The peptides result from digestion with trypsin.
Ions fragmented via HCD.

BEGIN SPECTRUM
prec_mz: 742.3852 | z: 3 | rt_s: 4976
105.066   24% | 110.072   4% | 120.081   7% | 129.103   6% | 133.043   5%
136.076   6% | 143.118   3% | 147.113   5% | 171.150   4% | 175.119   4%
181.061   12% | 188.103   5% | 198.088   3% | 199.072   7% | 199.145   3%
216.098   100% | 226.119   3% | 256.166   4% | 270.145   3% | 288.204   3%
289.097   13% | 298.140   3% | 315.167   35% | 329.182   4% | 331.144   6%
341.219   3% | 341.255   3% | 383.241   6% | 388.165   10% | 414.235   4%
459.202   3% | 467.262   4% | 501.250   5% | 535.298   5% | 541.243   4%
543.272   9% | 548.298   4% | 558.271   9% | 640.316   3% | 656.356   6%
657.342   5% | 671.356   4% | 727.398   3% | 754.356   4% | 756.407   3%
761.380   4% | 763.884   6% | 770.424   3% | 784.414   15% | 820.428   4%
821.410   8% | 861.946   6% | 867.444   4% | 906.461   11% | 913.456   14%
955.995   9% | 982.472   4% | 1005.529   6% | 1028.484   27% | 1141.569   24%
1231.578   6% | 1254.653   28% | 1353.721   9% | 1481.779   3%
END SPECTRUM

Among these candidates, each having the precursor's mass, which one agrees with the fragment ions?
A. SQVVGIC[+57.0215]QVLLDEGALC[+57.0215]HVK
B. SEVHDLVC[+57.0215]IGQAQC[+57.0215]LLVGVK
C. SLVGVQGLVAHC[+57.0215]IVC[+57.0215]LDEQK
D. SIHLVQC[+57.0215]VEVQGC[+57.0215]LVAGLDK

A
Compare the matched b and y ions: 19 for A, 1 for B, 2 for C and 2 for D.

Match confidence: firm
Annotation: 110.072 H immonium, 129.103 y1-H2O, 133.043 C(cam) immonium, 147.113 y1, 171.150 int. VV-CO, 188.103 a2, 198.088 b2-H2O, 199.072 b2-NH3, 199.145 int. VV, 216.098 b2, 256.166 int. VVG, 289.097 int. C[+57.0215]Q, 298.140 b3-NH3, 315.167 b3, 331.144 int. GIC[+57.0215], 341.219 int. QVL, 383.241 y3, 388.165 int. C[+57.0215]QV, 414.235 b4, 459.202 int. GIC[+57.0215]Q, 501.250 int. IC[+57.0215]QV, 543.272 y4, 656.356 y5, 727.398 y6, 784.414 y7, 821.410 y14++, 906.461 y16++, 913.456 y8, 955.995 y17++, 1005.529 y18++, 1028.484 y9, 1141.569 y10, 1254.653 y11, 1353.721 y12, 1481.779 y13